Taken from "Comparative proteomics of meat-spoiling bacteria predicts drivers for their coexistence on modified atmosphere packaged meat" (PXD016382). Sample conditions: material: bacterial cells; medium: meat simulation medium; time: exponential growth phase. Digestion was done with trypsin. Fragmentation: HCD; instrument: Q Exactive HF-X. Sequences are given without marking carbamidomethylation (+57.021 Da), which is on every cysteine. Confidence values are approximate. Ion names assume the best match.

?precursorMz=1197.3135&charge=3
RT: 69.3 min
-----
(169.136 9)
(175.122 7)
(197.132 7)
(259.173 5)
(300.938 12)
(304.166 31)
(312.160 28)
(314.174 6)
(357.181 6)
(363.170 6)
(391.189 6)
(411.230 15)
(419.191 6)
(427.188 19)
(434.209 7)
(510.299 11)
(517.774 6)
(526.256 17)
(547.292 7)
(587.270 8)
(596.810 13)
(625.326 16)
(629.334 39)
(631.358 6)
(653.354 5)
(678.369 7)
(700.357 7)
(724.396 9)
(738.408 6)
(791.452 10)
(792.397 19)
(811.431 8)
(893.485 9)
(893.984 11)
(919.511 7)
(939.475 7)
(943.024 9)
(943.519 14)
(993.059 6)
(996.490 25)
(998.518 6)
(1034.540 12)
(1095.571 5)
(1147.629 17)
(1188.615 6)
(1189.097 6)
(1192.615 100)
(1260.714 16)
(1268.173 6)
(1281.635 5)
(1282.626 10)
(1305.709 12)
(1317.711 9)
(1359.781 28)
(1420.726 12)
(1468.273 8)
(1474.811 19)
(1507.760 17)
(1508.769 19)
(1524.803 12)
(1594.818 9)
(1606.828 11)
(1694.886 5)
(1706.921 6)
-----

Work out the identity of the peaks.
| m/z | ion |
|---|---|
| 169.136 | internal-PV-CO |
| 175.122 | y1 |
| 197.132 | internal-PV |
| 304.166 | y2 |
| 312.160 | internal-VDP |
| 314.174 | internal-VDV |
| 357.181 | internal-IQD |
| 411.230 | internal-VDPV |
| 419.191 | y3 |
| 427.188 | internal-DPVD |
| 510.299 | internal-PVDVV |
| 517.774 | b9++ |
| 596.810 | y10++ |
| 629.334 | y5 |
| 653.354 | y11++ |
| 678.369 | b6 |
| 791.452 | b7 |
| 792.397 | y6 |
| 893.485 | b16++ |
| 893.984 | y16-H2O++ |
| 919.511 | b8 |
| 939.475 | y7 |
| 943.024 | b17++ |
| 943.519 | b17++ isotope |
| 996.490 | y8 |
| 1034.540 | b9 |
| 1095.571 | y9 |
| 1147.629 | b10 |
| 1192.615 | y10 |
| 1260.714 | b11 |
| 1305.709 | y11 |
| 1317.711 | b25-NH3++ |
| 1359.781 | b12 |
| 1420.726 | y12 |
| 1474.811 | b13 |
| 1507.760 | y13 |
| 1508.769 | y13 isotope |
| 1606.828 | y14 |

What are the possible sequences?
LIHQDAIQDLLVDPVDVVVSDLPVGFYPLDER 99%